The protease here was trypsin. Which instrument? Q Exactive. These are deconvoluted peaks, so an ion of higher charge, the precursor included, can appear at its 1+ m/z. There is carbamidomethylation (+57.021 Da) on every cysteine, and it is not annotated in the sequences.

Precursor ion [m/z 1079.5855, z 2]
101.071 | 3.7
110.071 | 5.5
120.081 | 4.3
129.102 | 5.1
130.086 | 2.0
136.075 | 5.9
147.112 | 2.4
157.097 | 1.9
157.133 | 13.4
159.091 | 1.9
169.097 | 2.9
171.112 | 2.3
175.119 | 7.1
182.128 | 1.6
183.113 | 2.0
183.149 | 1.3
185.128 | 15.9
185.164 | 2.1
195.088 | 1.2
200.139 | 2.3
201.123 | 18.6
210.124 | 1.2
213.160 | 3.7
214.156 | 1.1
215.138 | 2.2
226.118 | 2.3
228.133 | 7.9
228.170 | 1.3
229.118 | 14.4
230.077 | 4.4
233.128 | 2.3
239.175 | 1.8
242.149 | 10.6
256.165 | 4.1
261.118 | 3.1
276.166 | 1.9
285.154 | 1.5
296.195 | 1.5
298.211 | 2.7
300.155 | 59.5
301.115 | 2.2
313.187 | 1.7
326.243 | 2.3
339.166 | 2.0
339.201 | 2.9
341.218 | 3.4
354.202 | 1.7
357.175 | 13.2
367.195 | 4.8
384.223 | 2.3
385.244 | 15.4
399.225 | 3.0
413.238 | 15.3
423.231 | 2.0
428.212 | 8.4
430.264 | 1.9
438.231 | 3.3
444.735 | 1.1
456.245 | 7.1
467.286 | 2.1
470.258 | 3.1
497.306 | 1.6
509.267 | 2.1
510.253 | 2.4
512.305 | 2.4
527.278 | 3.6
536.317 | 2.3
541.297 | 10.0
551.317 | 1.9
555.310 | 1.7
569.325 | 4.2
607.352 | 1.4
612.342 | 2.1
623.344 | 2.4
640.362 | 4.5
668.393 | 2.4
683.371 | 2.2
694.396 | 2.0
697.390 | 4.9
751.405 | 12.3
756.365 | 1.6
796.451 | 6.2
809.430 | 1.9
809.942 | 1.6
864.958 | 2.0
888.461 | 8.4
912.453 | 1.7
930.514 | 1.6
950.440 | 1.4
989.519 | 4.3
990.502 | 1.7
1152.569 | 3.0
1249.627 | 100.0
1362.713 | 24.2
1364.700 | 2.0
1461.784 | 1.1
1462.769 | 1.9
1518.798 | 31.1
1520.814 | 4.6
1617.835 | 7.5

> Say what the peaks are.
175.119	y1 +R
276.166	y2 +T
423.231	y3 +F
536.317	y4 +L
607.352	y5 +A
694.396	y6 +S
751.405	y7 +G
888.461	y8 +H
989.519	y9 +T
1152.569	y10 +Y
1249.627	y11 +P
1362.713	y12 +L
1461.784	y13 +V
1518.798	y14 +G
809.430	y15++ +V
185.128	b2 +AL
300.155	b3 +D
413.238	b4 +I
541.297	b5 +Q
640.362	b6 +V
697.390	b7 +G
796.451	b8 +V
864.958	y16-NH3++
623.344	b6-NH3
157.133	a2
385.244	a4
129.102	int(VG-CO)
157.097	int(VG)
185.164	int(VL-CO)
195.088	int(HG)
200.139	int(QV-CO)
201.123	int(LD-CO)
213.160	int(VL)
214.156	int(IQ-CO)
228.133	int(QV)
229.118	int(LD)
242.149	int(IQ)
256.165	int(VGV)
285.154	int(QVG)
341.218	int(IQV)
357.175	int(DIQ)
384.223	int(QVGV)
456.245	int(DIQV)
470.258	int(LDIQ)
101.071	imm. Q
110.071	imm. H
120.081	imm. F
136.075	imm. Y

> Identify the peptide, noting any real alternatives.
ALDIQVGVLPYTHGSALFTR
Assignment confidence: 99%

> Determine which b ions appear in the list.
b2, b3, b4, b5, b6, b7 and b8.

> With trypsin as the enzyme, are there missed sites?
No missed sites.